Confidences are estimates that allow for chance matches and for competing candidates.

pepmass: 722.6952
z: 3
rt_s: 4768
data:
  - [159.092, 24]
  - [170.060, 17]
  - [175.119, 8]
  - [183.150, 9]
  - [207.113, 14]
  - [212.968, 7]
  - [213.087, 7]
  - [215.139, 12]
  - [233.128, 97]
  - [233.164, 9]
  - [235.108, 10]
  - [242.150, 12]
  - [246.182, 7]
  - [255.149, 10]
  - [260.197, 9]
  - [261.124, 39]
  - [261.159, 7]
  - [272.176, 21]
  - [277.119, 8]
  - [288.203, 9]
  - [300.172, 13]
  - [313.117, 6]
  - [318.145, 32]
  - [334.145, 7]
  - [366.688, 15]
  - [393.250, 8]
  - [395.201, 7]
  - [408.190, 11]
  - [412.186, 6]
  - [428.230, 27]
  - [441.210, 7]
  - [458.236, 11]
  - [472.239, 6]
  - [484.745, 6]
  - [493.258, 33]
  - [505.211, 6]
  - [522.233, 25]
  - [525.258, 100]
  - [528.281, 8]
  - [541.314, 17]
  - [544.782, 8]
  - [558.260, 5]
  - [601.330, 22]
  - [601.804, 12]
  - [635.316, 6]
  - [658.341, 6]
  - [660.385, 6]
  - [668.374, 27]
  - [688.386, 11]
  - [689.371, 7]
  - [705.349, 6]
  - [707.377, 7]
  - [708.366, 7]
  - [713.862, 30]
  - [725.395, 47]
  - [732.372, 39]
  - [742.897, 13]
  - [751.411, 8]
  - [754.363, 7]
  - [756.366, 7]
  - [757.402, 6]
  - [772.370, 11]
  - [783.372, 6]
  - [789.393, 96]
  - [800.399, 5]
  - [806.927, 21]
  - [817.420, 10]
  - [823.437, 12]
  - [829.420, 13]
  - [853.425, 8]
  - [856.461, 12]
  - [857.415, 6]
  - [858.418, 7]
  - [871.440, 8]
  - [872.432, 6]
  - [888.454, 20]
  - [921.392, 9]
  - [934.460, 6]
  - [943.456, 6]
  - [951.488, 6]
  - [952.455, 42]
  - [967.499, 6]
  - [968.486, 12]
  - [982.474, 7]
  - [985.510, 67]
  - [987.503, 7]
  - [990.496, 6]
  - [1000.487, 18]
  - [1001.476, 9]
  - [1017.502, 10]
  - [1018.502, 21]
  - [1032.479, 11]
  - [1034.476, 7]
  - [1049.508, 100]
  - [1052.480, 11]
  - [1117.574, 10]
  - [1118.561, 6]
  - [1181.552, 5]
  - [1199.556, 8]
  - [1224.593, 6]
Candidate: WLQLFEGSGVPYGPINNM[Oxidation]K, 0.99
PTMs: oxidation on M18
Bond coverage: 14 of 18
Protein match: Succinyl-CoA:glutarate CoA-transferase (SUGCT, A0AAF6DME1)
Protein positions: 338-356
Organism: Bos taurus
Neutral mass: 2165.064 Da
Order not shown by the fragments: G7-G9, N17-K19
Fragment assignments: immonium W 159.09, internal PY-CO 233.13, internal LF-CO 233.16, internal LQ 242.15, internal PY 261.12, internal LF 261.16, a2 272.18, y2-NH3 277.12, b2 300.17, internal PYG 318.15, y6²⁺ 366.69, y7²⁺ 395.20, y3 408.19, b3 428.23, y4-CH4SO 458.24, y9-CH4SO²⁺ 493.26, y4-NH3 505.21, y4 522.23, y9²⁺ 525.26, internal PYGPI 528.28, b4 541.31, y5 635.32, a5 660.39, y6-CH4SO 668.37, b5 688.39, y7-CH4SO 725.40, y6 732.37, y7-NH3 772.37, y7 789.39, b6-NH3 800.40, b6 817.42, b7-NH3 857.42, y8-CH4SO 888.45, b8-H2O 943.46, y8 952.46, y9-CH4SO 985.51, y18²⁺ 990.50, b9-H2O 1000.49, b9-NH3 1001.48, b9 1018.50, y9-NH3 1032.48, y9 1049.51, b10 1117.57

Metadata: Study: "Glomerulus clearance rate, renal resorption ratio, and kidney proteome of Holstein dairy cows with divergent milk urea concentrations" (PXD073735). Sample origin: Bos taurus. Sample conditions: strain: German Holstein; material: kidney cortex and medulla; medium: total mixed ration, 15% crude protein. enzyme=trypsin. The spectra were recorded on Q Exactive HF.